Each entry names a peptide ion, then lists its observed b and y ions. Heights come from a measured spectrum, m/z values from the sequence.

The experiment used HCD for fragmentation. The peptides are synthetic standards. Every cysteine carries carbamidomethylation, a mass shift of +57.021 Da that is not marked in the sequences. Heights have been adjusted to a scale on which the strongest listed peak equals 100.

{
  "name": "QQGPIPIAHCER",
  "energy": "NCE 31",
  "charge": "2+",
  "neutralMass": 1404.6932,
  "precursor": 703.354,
  "ions": [[175.119, 9.6, "y1+"], [257.124, 8.1, "b2+"], [441.716, 20.0, "y7++"], [464.192, 2.5, "y3+"], [575.295, 7.5, "y10++"], [601.251, 10.5, "y4+"], [672.288, 24.0, "y5+"], [785.372, 6.9, "y6+"], [882.425, 100.0, "y7+"], [1092.562, 11.6, "y9+"], [1149.583, 34.2, "y10+"]]
}

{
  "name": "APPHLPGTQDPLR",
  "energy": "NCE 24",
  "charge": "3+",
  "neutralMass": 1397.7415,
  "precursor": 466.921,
  "ions": [[169.097, 31.1, "b2+"], [175.119, 5.9, "y1+"], [193.132, 8.7, "y3++"], [250.645, 3.6, "y4++"], [258.650, 1.4, "b5++"], [288.203, 1.5, "y2+"], [307.176, 1.5, "b6++"], [314.674, 6.6, "y5++"], [335.687, 1.4, "b7++"], [365.198, 4.9, "y6++"], [385.256, 88.6, "y3+"], [386.211, 4.1, "b8++"], [393.709, 0.9, "y7++"], [403.209, 7.8, "b4+"], [442.235, 41.5, "y8++"], [450.240, 6.0, "b9++"], [500.283, 49.4, "y4+"], [507.754, 14.3, "b10++"], [516.293, 27.8, "b5+"], [567.307, 7.6, "y10++"], [613.346, 0.9, "b6+"], [615.833, 100.0, "y11++"], [628.341, 28.8, "y5+"], [664.359, 34.6, "y12++"], [670.367, 6.3, "b7+"], [729.389, 5.2, "y6+"], [771.415, 9.4, "b8+"], [786.410, 9.6, "y7+"], [883.463, 42.7, "y8+"], [899.473, 1.1, "b9+"], [996.547, 11.3, "y9+"], [1014.500, 1.0, "b10+"]]
}

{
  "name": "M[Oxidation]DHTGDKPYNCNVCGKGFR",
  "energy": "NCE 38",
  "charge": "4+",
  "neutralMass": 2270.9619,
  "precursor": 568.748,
  "ions": [[175.119, 28.9, "y1+"], [282.666, 4.4, "y5++"], [322.187, 5.3, "y2+"], [362.682, 21.6, "y6++"], [379.209, 74.3, "y3+"], [400.129, 9.7, "b3+"], [412.216, 7.1, "y7++"], [491.224, 14.9, "y12+++"], [501.176, 6.3, "b4+"], [507.304, 16.9, "y4+"], [549.253, 20.4, "y9++"], [564.325, 89.1, "y5+"], [606.274, 21.0, "y10++"], [624.954, 10.7, "y16+++"], [668.258, 6.4, "b11++"], [670.641, 8.0, "y17+++"], [673.225, 18.6, "b6+"], [687.806, 22.5, "y11++"], [724.356, 100.0, "y6+"], [736.332, 25.8, "y12++"], [801.320, 10.1, "b7+"], [823.424, 18.7, "y7+"], [937.467, 18.8, "y8+"], [1097.498, 6.6, "y9+"], [1211.541, 7.0, "y10+"]]
}

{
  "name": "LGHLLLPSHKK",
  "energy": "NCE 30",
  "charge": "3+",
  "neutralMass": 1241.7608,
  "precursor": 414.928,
  "ions": [[147.113, 19.1, "y1+"], [171.113, 9.3, "b2+"], [267.674, 4.8, "b5++"], [275.208, 10.9, "y2+"], [298.679, 68.5, "y5++"], [308.172, 36.4, "b3+"], [324.216, 4.0, "b6++"], [355.221, 5.9, "y6++"], [412.267, 15.0, "y3+"], [421.256, 40.1, "b4+"], [468.305, 5.7, "y8++"], [499.299, 28.0, "y4+"], [534.340, 94.5, "b5+"], [536.835, 12.9, "y9++"], [565.346, 21.1, "y10++"], [596.352, 100.0, "y5+"], [647.424, 27.4, "b6+"], [709.436, 9.0, "y6+"], [822.520, 4.9, "y7+"], [935.604, 4.6, "y8+"]]
}

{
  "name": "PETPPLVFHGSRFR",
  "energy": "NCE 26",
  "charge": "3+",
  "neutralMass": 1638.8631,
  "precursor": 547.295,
  "ions": [[175.119, 1.7, "y1+"], [227.103, 38.1, "b2+"], [311.675, 0.3, "y5++"], [322.187, 0.4, "y2+"], [328.150, 22.9, "b3+"], [380.204, 0.7, "y6++"], [425.203, 0.2, "b4+"], [453.738, 1.3, "y7++"], [503.272, 2.6, "y8++"], [509.771, 0.3, "b9++"], [538.282, 0.9, "b10++"], [559.815, 1.7, "y9++"], [608.341, 23.6, "y10++"], [622.342, 1.1, "y5+"], [635.340, 0.4, "b6+"], [656.867, 100.0, "y11++"], [659.849, 0.3, "b12++"], [707.391, 88.8, "y12++"], [733.383, 0.5, "b13++"], [734.408, 0.6, "b7+"], [759.401, 0.5, "y6+"], [771.912, 30.2, "y13++"], [906.469, 0.5, "y7+"]]
}

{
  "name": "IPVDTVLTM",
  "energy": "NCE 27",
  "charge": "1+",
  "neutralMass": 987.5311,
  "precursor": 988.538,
  "ions": [[211.144, 6.1, "b2+"], [251.106, 3.2, "y2+"], [310.213, 5.5, "b3+"], [364.190, 2.2, "y3+"], [425.239, 14.4, "b4+"], [463.258, 0.5, "y4+"], [526.287, 28.8, "b5+"], [564.306, 0.5, "y5+"], [625.356, 100.0, "b6+"], [679.333, 0.5, "y6+"], [738.440, 33.2, "b7+"], [839.487, 9.0, "b8+"], [875.454, 6.7, "y8+"]]
}

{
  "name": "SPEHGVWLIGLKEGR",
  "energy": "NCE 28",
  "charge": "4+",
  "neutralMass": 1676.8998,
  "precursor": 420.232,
  "ions": [[175.119, 3.5, "y1+"], [185.092, 5.5, "b2+"], [226.100, 5.6, "b4++"], [232.140, 15.5, "y2+"], [245.143, 9.6, "y4++"], [254.611, 4.0, "b5++"], [258.161, 2.5, "y7+++"], [295.855, 1.1, "y8+++"], [301.685, 7.2, "y5++"], [304.145, 2.6, "b6++"], [314.135, 1.1, "b3+"], [330.195, 41.8, "y6++"], [357.882, 8.1, "y9+++"], [361.183, 28.4, "y3+"], [386.737, 70.9, "y7++"], [397.185, 5.5, "b7++"], [443.279, 62.3, "y8++"], [451.194, 2.9, "b4+"], [453.727, 3.1, "b8++"], [455.598, 43.2, "y12+++"], [489.278, 32.9, "y4+"], [498.612, 18.4, "y13+++"], [501.937, 7.4, "b14+++"], [508.215, 9.8, "b5+"], [530.963, 100.0, "y14+++"], [536.319, 88.2, "y9++"], [585.853, 5.7, "y10++"], [602.362, 10.1, "y5+"], [607.283, 17.0, "b6+"], [614.364, 32.7, "y11++"], [659.383, 78.2, "y6+"], [682.893, 24.5, "y12++"], [747.415, 4.5, "y13++"], [752.401, 2.4, "b14++"], [772.468, 32.0, "y7+"], [793.363, 8.4, "b7+"], [885.552, 6.6, "y8+"], [906.447, 4.6, "b8+"], [1071.631, 2.3, "y9+"], [1076.552, 1.7, "b10+"], [1227.721, 1.0, "y11+"]]
}

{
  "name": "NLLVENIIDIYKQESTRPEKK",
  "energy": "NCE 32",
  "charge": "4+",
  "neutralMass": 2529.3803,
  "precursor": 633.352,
  "ions": [[147.113, 19.6, "y1+"], [228.134, 71.7, "b2+"], [275.208, 14.3, "y2+"], [341.218, 55.0, "b3+"], [569.329, 6.6, "b5+"], [654.693, 9.6, "y16+++"], [697.375, 23.0, "y11++"], [697.708, 30.6, "y17+++"], [730.730, 32.1, "y18+++"], [753.917, 21.6, "y12++"], [768.425, 19.3, "y19+++"], [811.431, 62.1, "y13++"], [845.484, 9.4, "y7+"], [867.973, 100.0, "y14++"], [924.515, 21.6, "y15++"], [974.527, 10.1, "y8+"], [981.536, 51.9, "y16++"], [1046.058, 75.5, "y17++"], [1095.592, 22.6, "y18++"], [1102.585, 8.0, "y9+"]]
}

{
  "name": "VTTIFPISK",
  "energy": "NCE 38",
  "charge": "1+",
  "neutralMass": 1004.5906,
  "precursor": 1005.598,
  "ions": [[147.113, 11.5, "y1+"], [201.123, 15.3, "b2+"], [234.145, 100.0, "y2+"], [302.171, 16.7, "b3+"], [347.229, 16.3, "y3+"], [415.255, 6.6, "b4+"], [444.282, 82.2, "y4+"], [562.324, 1.6, "b5+"], [591.350, 15.0, "y5+"], [805.482, 1.9, "y7+"]]
}

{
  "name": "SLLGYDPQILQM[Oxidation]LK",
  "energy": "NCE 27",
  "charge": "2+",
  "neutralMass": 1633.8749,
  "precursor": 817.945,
  "ions": [[147.113, 4.7, "y1+"], [201.123, 46.0, "b2+"], [260.197, 2.7, "y2+"], [314.207, 18.2, "b3+"], [371.229, 14.2, "b4+"], [407.232, 7.4, "y3+"], [493.789, 30.1, "y8++"], [534.292, 6.3, "b5+"], [535.291, 13.6, "y4+"], [551.302, 5.7, "y9++"], [632.834, 2.7, "y10++"], [648.375, 24.1, "y5+"], [649.319, 12.0, "b6+"], [661.345, 3.4, "y11++"], [717.887, 25.1, "y12++"], [761.459, 9.0, "y6+"], [774.429, 1.0, "y13++"], [874.430, 2.6, "b8+"], [889.518, 3.4, "y7+"], [986.570, 100.0, "y8+"], [1100.599, 1.7, "b10+"], [1101.597, 45.1, "y9+"], [1264.661, 15.0, "y10+"], [1321.682, 47.0, "y11+"], [1434.766, 8.3, "y12+"], [1488.777, 0.7, "b13+"]]
}

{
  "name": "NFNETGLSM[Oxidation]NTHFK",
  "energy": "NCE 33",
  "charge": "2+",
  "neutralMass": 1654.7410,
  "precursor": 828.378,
  "ions": [[147.113, 9.4, "y1+"], [262.119, 100.0, "b2+"], [294.181, 31.5, "y2+"], [376.162, 37.3, "b3+"], [431.240, 36.0, "y3+"], [440.703, 2.7, "y7++"], [497.245, 2.5, "y8++"], [505.204, 23.8, "b4+"], [525.755, 4.1, "y9++"], [532.288, 16.5, "y4+"], [576.279, 9.9, "y10++"], [606.252, 5.1, "b5+"], [640.801, 4.9, "y11++"], [646.331, 19.0, "y5+"], [663.273, 3.7, "b6+"], [697.822, 8.9, "y12++"], [771.356, 3.8, "y13++"], [776.357, 13.5, "b7+"], [793.366, 15.9, "y6+"], [863.389, 3.8, "b8+"], [880.398, 60.7, "y7+"], [993.482, 14.3, "y8+"], [1050.504, 62.6, "y9+"], [1151.551, 56.8, "y10+"], [1280.594, 19.1, "y11+"], [1394.637, 22.8, "y12+"]]
}

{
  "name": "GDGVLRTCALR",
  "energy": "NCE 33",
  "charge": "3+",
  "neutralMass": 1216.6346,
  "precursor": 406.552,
  "ions": [[173.056, 12.7, "b2+"], [175.119, 25.4, "y1+"], [230.077, 4.3, "b3+"], [288.203, 4.0, "y2+"], [329.146, 0.8, "b4+"], [350.193, 5.1, "b7++"], [359.240, 4.1, "y3+"], [388.713, 13.9, "y6++"], [445.255, 100.0, "y7++"], [494.790, 12.7, "y8++"], [519.271, 4.8, "y4+"], [523.300, 73.3, "y9++"], [580.814, 2.0, "y10++"], [620.318, 14.1, "y5+"], [699.378, 1.7, "b7+"], [889.504, 1.3, "y7+"]]
}

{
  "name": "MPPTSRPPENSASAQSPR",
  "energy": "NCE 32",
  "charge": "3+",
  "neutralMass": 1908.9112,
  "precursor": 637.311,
  "ions": [[175.119, 1.0, "y1+"], [229.101, 4.3, "b2+"], [326.153, 1.4, "b3+"], [359.204, 0.5, "y3+"], [487.262, 1.4, "y4+"], [558.299, 1.2, "y5+"], [620.799, 2.6, "y12++"], [645.331, 3.5, "y6+"], [698.850, 1.4, "y13++"], [716.369, 0.7, "y7+"], [742.366, 4.6, "y14++"], [792.890, 9.5, "y15++"], [803.401, 0.6, "y8+"], [819.881, 0.6, "b16++"], [841.416, 100.0, "y16++"], [889.943, 17.2, "y17++"], [917.444, 1.4, "y9+"], [1240.592, 2.8, "y12+"]]
}